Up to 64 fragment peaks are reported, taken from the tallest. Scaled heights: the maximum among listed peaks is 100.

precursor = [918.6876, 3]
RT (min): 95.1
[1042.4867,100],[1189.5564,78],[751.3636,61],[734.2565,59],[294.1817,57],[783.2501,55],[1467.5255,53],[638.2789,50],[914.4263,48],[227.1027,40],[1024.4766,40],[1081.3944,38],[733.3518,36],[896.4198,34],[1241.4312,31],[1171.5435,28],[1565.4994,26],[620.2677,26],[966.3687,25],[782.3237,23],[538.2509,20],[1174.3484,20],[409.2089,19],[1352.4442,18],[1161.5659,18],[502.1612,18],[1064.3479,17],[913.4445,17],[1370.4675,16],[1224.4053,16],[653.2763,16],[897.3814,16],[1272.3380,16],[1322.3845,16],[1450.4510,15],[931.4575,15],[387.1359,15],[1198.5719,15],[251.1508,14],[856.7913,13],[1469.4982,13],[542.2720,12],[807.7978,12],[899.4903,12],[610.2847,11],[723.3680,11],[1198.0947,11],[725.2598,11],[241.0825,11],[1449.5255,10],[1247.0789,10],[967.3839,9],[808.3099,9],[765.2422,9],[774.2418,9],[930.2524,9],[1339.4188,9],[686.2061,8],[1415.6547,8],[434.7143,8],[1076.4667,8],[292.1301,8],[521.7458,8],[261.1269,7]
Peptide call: EEEIHIYQFPEC[+57.0215]DS[+79.9663]DEDEDFK
Chance of being right: 0.99
Could also be: none found
Modifications: carbamidomethylation on C12 and phosphorylation on S14 | Calculated monoisotopic mass: 2753.0364 Da | Error: +1.7 ppm | Cleavages seen: 12 of 20 | Source protein: Septin-1 (SEPTIN1, Q8WYJ6) | Protein's organism: Homo sapiens | Neutral mass: 2753.041 Da | Residues the ladder does not order: E1-H5, P10-E11, C12-D13, S14-D15, F20-K21
Labelled peaks: 294.18 -> y2 | 409.21 -> y3 | 538.25 -> y4 | 653.28 -> y5 | 782.32 -> y6 | 1064.35 -> y8 | 1565.50 -> y12 | 783.25 -> y12(2+) | 856.79 -> y13(2+) | 638.28 -> b5 | 751.36 -> b6 | 914.43 -> b7 | 1042.49 -> b8 | 521.75 -> b8(2+) | 1189.56 -> b9 | 1415.65 -> b11 | 966.37 -> y8-98 | 1081.39 -> y9-98 | 1241.43 -> y10-98 | 1322.38 -> y10-17 | 1370.47 -> y11-98 | 1450.45 -> y11-18 | 1467.53 -> y12-98 | 774.24 -> y12-18(2+) | 807.80 -> y13-98(2+) | 241.08 -> b2-18 | 620.27 -> b5-18 | 733.35 -> b6-18 | 896.42 -> b7-18 | 1024.48 -> b8-18 | 1171.54 -> b9-18 | 610.28 -> a5 | 723.37 -> a6 | 1161.57 -> a9 | 227.10 -> int(PE) | 251.15 -> int(IH) | 292.13 -> int(YQ) | 387.14 -> int(PEC[+57.0215]) | 502.16 -> int(PEC[+57.0215]D) | 542.27 -> int(HIYQ)

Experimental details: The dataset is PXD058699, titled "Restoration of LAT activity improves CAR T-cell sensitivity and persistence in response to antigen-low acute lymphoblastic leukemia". The biological source of the sample is Homo sapiens. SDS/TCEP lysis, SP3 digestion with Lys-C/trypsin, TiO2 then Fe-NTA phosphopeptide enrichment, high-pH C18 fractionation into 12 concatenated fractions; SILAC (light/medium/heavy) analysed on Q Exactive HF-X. Sample details: strain: Jurkat (CD22BBz CAR clone) co-incubated with NALM6; material: cells; time: 15 min co-incubation; extract: phosphopeptides (TiO2 and Fe-NTA enrichment); fraction: high pH fraction 6. The digestion used trypsin. Instrument used: Q Exactive HF-X. Fragmentation used: HCD.